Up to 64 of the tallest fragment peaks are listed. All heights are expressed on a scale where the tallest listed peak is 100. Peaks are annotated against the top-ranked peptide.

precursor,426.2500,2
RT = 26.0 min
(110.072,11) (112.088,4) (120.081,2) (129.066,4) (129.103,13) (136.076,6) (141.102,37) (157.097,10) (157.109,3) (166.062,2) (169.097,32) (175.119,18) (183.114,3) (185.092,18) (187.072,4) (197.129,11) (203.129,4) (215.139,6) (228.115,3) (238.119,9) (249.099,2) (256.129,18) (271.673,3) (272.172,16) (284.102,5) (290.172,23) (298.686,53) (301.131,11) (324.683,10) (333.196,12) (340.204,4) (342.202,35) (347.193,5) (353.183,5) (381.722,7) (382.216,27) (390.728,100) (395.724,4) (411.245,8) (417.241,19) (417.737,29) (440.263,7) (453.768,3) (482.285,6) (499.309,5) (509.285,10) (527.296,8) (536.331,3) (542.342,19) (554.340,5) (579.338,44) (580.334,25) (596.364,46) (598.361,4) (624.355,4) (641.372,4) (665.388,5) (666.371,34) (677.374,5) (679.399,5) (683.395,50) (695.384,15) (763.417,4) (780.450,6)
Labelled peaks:
* 390.728 = y(7)^2
* 298.686 = y(5)^2
* 683.395 = y(6)
* 596.364 = y(5)
* 579.338 = y(5)-17
* 141.102 = a(2)
* 342.202 = y(6)^2
* 666.371 = y(6)-17
* 169.097 = b(2)
* 417.737 = precursor-17^2
* 382.216 = y(7)-17^2
* 290.172 = y(5)-17^2
* 417.241 = precursor-18^2
* 175.119 = y(1)
* 185.092 = int. PS
* 256.129 = b(3)
* 272.172 = y(2)
* 333.196 = y(6)-18^2
* 157.097 = int. PS-28
* 509.285 = int. PSPAR
* 238.119 = b(3)-18
* 411.245 = y(3)-17
* 381.722 = y(7)-18^2
* 482.285 = y(4)-17
* 780.450 = y(7)
* 677.374 = b(7)
* 353.183 = b(4)
* 665.388 = y(6)-18
* 499.309 = y(4)
* 763.417 = y(7)-17
* 112.088 = imm. R-17
* 157.109 = y(1)-18
Sequences that fit:
1) APSPARPR (prob. 0.99)
PTMs: none
Molecular formula: C36H62N14O10
Calculated monoisotopic mass: 850.4773 Da
Error: +9.5 ppm
Bonds covered: 6 of 7
Protein's organism: Homo sapiens
Neutral mass: 850.485 Da
Residues whose order the peaks leave open: A5-R6

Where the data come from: Organism of origin: Homo sapiens. For these spectra the fragmentation method was HCD.